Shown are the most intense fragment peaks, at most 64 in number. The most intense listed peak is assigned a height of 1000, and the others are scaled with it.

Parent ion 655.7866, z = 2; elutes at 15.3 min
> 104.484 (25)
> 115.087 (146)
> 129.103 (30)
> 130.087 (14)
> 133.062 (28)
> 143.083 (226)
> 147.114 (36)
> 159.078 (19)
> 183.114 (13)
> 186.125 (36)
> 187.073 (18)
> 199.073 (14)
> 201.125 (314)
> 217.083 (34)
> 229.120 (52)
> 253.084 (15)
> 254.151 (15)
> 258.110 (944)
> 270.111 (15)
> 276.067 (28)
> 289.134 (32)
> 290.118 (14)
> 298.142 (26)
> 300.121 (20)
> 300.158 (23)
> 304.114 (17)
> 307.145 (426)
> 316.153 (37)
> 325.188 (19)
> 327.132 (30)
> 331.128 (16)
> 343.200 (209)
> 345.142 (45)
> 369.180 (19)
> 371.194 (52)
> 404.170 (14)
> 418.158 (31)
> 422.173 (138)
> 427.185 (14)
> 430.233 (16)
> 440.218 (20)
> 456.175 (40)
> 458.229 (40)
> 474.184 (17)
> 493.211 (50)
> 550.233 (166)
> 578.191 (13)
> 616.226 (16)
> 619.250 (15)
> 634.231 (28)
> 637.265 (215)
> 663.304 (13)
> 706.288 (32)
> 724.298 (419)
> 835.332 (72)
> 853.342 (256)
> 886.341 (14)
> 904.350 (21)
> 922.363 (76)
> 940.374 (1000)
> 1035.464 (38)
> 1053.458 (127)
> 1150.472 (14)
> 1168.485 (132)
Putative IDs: {"AADISESSGADC[Carbamidomethyl]K": "99%"}
Mods: carbamidomethylation on C12
Molecular formula: C50H83N15O24S
Matched intensity: 91%
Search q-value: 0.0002
Neutral mass: 1309.559 Da
Residues whose order the peaks leave open: none
Peaks accounted for:
m/z 115.087: a2
m/z 129.103: y1-H2O
m/z 130.087: y1-NH3
m/z 143.083: b2
m/z 147.114: y1
m/z 159.078: int AD-CO
m/z 183.114: int IS-H2O
m/z 187.073: int AD
m/z 199.073: int SE-H2O
m/z 201.125: int IS
m/z 217.083: int SE
m/z 229.120: int DI
m/z 258.110: b3
m/z 276.067: int DC[Carbamidomethyl]
m/z 289.134: y2-H2O
m/z 290.118: y2-NH3
m/z 298.142: int DIS-H2O
m/z 300.158: int ADI
m/z 304.114: int SES
m/z 307.145: y2
m/z 316.153: int DIS
m/z 331.128: int SGAD
m/z 343.200: a4
m/z 371.194: b4
m/z 422.173: y3
m/z 430.233: a5
m/z 440.218: b5-H2O
m/z 458.229: b5
m/z 493.211: y4
m/z 550.233: y5
m/z 619.250: y6-H2O
m/z 637.265: y6
m/z 706.288: y7-H2O
m/z 724.298: y7
m/z 835.332: y8-H2O
m/z 853.342: y8
m/z 922.363: y9-H2O
m/z 940.374: y9
m/z 1053.458: y10
m/z 1150.472: y11-H2O
m/z 1168.485: y11

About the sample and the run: MS/MS on Orbitrap Fusion ETD, fragmentation by HCD. Source: synthetic peptides.